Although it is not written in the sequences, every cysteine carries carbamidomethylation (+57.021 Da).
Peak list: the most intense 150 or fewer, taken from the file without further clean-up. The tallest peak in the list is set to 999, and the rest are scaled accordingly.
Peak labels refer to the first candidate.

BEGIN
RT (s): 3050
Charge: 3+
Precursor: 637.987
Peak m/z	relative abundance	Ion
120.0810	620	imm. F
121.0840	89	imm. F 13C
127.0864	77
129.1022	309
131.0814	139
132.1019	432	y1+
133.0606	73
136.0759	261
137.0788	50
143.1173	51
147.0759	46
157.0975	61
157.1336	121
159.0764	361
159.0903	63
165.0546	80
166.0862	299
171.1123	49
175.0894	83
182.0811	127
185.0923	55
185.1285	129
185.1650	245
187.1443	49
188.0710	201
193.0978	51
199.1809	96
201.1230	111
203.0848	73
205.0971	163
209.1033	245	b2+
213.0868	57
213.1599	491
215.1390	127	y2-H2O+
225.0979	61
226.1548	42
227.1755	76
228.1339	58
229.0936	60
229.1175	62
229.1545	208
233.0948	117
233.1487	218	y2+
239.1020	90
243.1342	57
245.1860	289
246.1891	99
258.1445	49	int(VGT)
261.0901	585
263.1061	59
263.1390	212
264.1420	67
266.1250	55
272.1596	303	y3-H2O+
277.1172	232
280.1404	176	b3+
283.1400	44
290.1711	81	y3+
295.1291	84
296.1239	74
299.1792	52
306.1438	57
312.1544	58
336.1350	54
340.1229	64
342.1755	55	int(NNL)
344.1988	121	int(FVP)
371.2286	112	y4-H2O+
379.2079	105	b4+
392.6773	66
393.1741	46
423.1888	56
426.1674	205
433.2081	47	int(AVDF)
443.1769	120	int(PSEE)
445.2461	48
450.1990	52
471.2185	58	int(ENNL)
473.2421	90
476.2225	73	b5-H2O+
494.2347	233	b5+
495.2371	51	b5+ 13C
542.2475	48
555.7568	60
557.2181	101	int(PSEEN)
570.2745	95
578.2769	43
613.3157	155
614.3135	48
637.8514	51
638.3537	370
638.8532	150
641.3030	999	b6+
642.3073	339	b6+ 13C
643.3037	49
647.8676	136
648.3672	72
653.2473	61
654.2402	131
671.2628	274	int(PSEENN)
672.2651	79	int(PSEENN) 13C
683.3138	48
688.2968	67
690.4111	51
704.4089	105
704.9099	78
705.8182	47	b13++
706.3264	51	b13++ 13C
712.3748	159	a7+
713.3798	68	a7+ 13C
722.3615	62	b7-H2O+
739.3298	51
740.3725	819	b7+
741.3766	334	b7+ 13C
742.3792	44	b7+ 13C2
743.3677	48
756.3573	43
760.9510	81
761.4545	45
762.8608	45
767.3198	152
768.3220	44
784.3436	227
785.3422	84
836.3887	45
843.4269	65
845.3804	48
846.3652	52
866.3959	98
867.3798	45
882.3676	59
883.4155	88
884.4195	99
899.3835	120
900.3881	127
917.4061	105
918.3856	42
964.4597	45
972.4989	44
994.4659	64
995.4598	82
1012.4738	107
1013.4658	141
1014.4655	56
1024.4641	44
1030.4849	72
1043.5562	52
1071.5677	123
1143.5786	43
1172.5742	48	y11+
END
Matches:
1) AHAVDFVPSEENNLVGTL, 99%
Modifications: none
Calculated monoisotopic mass: 1910.9374 Da
Bonds covered: 10 of 17
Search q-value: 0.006
Source protein: Pre-rRNA-processing protein TSR1 homolog (TSR1, Q2NL82)
Species: Homo sapiens
Observed mass: 1910.939 Da

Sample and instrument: Species sampled: Homo sapiens. The sample: strain: HEK 293T; extract: chymotrypsin digest. The digest was prepared with chymotrypsin. Fragment spectra were generated by HCD and measured on Q Exactive.